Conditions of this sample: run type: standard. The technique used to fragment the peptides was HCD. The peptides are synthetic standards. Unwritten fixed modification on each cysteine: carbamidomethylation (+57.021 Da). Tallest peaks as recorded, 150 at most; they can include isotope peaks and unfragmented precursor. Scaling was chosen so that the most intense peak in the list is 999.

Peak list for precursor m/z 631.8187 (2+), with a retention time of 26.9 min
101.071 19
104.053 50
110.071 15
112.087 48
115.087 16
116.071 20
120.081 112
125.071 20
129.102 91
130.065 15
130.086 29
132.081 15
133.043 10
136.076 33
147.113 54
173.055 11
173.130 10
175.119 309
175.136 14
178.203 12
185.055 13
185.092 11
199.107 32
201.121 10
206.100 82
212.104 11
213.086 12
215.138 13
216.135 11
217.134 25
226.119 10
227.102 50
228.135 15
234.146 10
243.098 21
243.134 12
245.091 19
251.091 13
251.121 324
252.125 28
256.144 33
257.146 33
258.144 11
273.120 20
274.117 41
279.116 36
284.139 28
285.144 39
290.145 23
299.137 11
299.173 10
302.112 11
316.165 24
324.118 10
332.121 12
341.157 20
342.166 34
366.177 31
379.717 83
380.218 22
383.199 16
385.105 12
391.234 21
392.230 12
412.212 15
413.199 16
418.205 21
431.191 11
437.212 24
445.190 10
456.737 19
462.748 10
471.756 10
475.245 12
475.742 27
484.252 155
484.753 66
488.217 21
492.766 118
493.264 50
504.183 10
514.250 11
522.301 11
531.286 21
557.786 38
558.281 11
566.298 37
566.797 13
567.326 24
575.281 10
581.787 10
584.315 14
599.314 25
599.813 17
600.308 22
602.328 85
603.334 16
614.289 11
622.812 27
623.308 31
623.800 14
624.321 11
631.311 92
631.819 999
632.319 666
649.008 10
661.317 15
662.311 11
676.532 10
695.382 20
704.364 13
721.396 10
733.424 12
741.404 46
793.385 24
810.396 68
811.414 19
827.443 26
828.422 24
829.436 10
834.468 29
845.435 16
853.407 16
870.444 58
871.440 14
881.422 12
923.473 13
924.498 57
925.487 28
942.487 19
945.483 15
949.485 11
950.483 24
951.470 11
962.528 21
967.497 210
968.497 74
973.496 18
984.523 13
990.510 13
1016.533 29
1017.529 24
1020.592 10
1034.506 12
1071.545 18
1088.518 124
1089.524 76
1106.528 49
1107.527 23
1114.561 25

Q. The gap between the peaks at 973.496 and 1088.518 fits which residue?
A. The step is 115.022; aspartate (D) has residue mass 115.027 and matches it.

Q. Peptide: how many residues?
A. Length: 10 residues.

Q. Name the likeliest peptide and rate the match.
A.
- MFPERALQDR (0.99)

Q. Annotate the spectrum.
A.
| m/z | ion |
|---|---|
| 101.071 | immonium Q |
| 104.053 | immonium M |
| 112.087 | immonium R-NH3 |
| 120.081 | immonium F |
| 175.119 | y1 |
| 199.107 | int. PE-CO |
| 227.102 | int. PE |
| 251.121 | a2 |
| 252.125 | a2 M+1 |
| 273.120 | y2-NH3 |
| 279.116 | b2 |
| 290.145 | y2 |
| 379.717 | y6^2+ |
| 380.218 | y6^2+ M+1 |
| 418.205 | y3 |
| 484.252 | y8-NH3^2+ |
| 484.753 | y8-NH3^2+ M+1 |
| 492.766 | y8^2+ |
| 493.264 | y8^2+ M+1 |
| 531.286 | y4 |
| 557.786 | y9-NH3^2+ |
| 566.298 | y9^2+ |
| 566.797 | y9^2+ M+1 |
| 567.326 | int. PERAL |
| 584.315 | y5-H2O |
| 602.328 | y5 |
| 603.334 | y5 M+1 |
| 622.812 | precursor-H2O^2+ |
| 623.308 | precursor-NH3^2+ |
| 631.819 | precursor^2+ |
| 632.319 | precursor^2+ M+1 |
| 661.317 | b5 |
| 695.382 | int. PERALQ |
| 741.404 | y6-NH3 |
| 845.435 | b7 |
| 870.444 | y7-NH3 |
| 871.440 | y7-NH3 M+1 |
| 967.497 | y8-NH3 |
| 968.497 | y8-NH3 M+1 |
| 973.496 | b8 |
| 984.523 | y8 |
| 1088.518 | b9 |
| 1089.524 | b9 M+1 |
| 1114.561 | y9-NH3 |

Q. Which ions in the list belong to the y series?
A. y1, y2, y3, y4, y5, y6, y8 and y9.

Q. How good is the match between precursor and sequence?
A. m/z calculated: 631.8191. Resulting error: -0.7 ppm.

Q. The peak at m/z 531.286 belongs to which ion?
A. m/z 531.286 represents y4, namely the last 4 residues (LQDR), charge 1+.

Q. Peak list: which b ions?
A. b2, b5, b7, b8 and b9.